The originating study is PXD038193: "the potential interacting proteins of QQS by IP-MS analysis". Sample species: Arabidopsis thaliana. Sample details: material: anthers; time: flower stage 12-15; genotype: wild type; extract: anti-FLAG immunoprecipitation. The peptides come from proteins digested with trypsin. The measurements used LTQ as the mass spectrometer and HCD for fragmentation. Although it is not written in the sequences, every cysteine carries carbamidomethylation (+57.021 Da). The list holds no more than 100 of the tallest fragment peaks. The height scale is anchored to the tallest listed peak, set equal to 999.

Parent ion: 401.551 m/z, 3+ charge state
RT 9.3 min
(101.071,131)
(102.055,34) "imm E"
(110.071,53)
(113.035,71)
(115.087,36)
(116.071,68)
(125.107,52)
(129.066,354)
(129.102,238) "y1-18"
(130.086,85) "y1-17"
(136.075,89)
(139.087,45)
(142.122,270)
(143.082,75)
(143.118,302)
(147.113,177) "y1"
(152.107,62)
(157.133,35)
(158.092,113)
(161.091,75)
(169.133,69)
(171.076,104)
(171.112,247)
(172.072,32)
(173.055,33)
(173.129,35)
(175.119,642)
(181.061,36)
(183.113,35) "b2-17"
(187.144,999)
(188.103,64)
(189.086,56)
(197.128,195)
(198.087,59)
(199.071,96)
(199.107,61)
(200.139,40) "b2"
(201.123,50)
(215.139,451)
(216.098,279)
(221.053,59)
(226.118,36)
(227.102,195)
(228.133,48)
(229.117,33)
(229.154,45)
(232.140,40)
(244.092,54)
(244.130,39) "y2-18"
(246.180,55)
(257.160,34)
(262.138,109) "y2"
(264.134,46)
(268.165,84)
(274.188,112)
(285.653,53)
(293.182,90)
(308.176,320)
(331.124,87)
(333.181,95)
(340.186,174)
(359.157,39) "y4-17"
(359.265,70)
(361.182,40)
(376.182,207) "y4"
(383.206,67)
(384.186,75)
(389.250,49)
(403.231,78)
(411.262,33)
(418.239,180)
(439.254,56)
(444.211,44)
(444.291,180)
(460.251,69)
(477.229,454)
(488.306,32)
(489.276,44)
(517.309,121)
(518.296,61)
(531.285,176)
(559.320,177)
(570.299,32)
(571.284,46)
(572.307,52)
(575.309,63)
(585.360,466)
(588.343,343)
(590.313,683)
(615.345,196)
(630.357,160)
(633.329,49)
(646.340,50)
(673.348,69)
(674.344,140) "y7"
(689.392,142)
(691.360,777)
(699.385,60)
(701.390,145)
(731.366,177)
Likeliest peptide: KALESANLGGDK
Conf.: fairly confident
Alternatives: -
Formula: C50H87N15O19
Matched intensity: 8%
Order not fixed by the main ion series: K1-A2, L3-S5, A6-L8